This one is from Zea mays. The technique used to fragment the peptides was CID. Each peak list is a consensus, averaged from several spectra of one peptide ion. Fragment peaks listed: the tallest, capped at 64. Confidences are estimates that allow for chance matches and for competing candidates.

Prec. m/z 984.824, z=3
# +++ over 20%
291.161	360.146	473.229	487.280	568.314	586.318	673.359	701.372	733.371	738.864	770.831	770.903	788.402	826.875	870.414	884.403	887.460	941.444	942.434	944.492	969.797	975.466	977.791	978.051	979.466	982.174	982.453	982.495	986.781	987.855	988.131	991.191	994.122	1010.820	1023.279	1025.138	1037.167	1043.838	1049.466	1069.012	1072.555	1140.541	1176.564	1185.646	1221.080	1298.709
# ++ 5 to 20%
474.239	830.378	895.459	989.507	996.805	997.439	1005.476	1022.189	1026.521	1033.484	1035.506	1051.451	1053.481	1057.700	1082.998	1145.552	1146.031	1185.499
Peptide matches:
1. SSNAILSGN(deam)GFTDQFNIIQGVSDVPVSGK, probability 95%
Mods: deamidation on N9 | Molecular formula: C128H202N34O46 | Matched intensity: 35% | Residues the ladder does not order: S1-A4, G8-F11, T12-N16, D23-V24, P25-V26, S27-K29
Annotated peaks:
y3+ 291.161
b4+ 360.146
b5+ 473.229
b5+ iso1 474.239
y5+ 487.280
b6+ 586.318
y7+ 701.372
y8+ 788.402
b10-H2O+ 884.403
y9+ 887.460
y10+ 944.492
b11+ 1049.466
y11+ 1072.555
y22++ 1140.541
y13+ 1298.709